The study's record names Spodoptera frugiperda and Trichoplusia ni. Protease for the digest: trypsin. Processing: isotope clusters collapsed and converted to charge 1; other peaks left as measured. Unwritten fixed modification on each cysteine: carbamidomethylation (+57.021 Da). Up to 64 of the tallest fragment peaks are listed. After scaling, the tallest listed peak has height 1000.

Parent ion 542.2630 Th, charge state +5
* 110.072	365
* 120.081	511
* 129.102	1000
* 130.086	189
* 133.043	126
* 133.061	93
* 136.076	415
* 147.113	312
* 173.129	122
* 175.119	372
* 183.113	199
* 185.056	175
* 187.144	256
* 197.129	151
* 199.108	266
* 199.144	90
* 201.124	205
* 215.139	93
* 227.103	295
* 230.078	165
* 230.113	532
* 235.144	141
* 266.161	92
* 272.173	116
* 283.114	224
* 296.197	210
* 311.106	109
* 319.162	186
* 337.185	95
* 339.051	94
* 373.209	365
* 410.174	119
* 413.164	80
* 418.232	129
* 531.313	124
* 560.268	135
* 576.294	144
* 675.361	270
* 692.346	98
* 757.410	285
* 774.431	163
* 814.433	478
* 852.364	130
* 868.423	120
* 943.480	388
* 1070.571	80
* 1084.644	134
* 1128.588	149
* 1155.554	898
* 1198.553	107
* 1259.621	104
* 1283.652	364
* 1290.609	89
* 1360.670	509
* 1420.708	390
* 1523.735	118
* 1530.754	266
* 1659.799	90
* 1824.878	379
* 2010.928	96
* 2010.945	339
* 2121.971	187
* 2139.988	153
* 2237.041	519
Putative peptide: DNLKPEGEFEQHKPDEWRPAER
Confidence: 85%
Other contenders: DNLKPEGEFEQPKHDEWRPAER, probability 5%
Error: -0.0 ppm | Intensity explained: 39% | Bonds covered: 11 of 21
Fragment ions, taking the likeliest candidate: 110.07 H immonium | 120.08 F immonium | 175.12 y1 | 230.08 b2 | 413.16 PEGE internal | 814.43 y6 | 943.48 y7 | 1155.55 y9 | 1283.65 y10 | 1420.71 y11 | 1530.75 y12-H2O | 1659.80 y13-H2O | 1824.88 y14 | 2010.95 y16 | 2121.97 y17-H2O | 2139.99 y17 | 2237.04 y18